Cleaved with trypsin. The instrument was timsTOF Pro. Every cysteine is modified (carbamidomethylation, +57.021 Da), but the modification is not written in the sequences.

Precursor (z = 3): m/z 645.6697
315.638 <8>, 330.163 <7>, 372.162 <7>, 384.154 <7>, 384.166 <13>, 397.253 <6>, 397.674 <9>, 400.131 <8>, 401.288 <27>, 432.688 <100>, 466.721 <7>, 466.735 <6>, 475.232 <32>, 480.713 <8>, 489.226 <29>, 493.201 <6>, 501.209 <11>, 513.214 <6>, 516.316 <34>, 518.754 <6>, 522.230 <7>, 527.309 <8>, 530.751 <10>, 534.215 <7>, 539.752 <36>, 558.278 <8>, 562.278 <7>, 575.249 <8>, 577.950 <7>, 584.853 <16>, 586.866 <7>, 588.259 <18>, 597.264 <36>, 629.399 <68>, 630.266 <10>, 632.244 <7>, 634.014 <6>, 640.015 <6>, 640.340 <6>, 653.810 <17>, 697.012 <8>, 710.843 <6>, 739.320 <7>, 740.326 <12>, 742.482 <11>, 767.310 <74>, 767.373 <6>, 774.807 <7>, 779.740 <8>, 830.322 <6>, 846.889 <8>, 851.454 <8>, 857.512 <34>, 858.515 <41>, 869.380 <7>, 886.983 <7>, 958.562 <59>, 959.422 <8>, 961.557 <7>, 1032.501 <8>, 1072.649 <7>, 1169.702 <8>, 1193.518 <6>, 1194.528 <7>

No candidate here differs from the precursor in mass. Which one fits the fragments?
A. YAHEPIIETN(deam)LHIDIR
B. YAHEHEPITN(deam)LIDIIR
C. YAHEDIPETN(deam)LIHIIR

YAHEHEPITN(deam)LIDIIR, candidate B.

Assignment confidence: 0.99
Annotated peaks:
b(7)++	432.688
b(6)+	767.310
y(5)+	629.399
y(8)+	958.562
b(10)++	597.264
b(9)++	539.752
y(7)+	857.512
y(4)+	516.316
b(8)++	489.226
y(3)+	401.288
b(10)-H2O++	588.259
b(11)++	653.810
y(10)++	584.853
b(4)+	501.209
y(6)+	742.482
b(9)-H2O++	530.751
b(8)-H2O+	959.422
a(6)+	739.320
b(3)+	372.162
b(10)+ isotope	1194.528
b(6)++	384.154
internal-EHEP	493.201
b(10)+	1193.518